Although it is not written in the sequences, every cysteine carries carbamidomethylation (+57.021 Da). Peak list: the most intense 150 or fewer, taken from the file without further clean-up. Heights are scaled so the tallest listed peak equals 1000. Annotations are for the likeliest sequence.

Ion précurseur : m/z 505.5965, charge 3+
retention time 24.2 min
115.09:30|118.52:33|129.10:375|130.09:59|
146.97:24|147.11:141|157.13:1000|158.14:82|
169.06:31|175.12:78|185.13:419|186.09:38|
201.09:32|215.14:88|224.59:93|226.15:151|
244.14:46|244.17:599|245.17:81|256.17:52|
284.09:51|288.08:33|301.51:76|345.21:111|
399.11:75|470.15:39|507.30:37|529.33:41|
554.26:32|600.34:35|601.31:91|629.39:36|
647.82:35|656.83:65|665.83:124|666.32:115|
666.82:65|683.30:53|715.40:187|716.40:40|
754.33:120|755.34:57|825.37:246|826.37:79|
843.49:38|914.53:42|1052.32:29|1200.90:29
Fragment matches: {"147.11": "y1 +K", "244.17": "y2 +P", "345.21": "y3 +T", "529.33": "y5 +AI", "715.40": "y7 +GE", "843.49": "y8 +K", "914.53": "y9 +A", "601.31": "y12++ +GDD", "665.83": "y13++ +E", "185.13": "b2 +AL", "129.10": "y1-H2O", "130.09": "y1-NH3", "226.15": "y2-H2O", "256.17": "y5-H2O++", "656.83": "y13-H2O++", "157.13": "a2", "201.09": "int. EA", "215.14": "int. IT", "288.08": "int. GDD", "158.14": "a2 isotope", "245.17": "y2 isotope", "666.32": "y13++ isotope", "666.82": "y13++ 2nd isotope", "716.40": "y7 isotope"}
Ranking:
* ALEGDDAKGEAITPK, confident, 99%
Modifications: none
Elemental formula: C64H107N17O25
Calculated monoisotopic mass: 1513.7624 Da
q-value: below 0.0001
Source protein: Small ribosomal subunit protein bS16 (rpsP, A0ABY6ICD4)
Protein positions: 112-126
Neutral mass: 1513.768 Da

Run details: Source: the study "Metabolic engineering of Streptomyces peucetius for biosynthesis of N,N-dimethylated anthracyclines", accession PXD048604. The analysed material came from Streptomyces peucetius subsp. caesius. The proteins were cleaved with trypsin. Fragmentation: HCD; instrument: Q Exactive HF.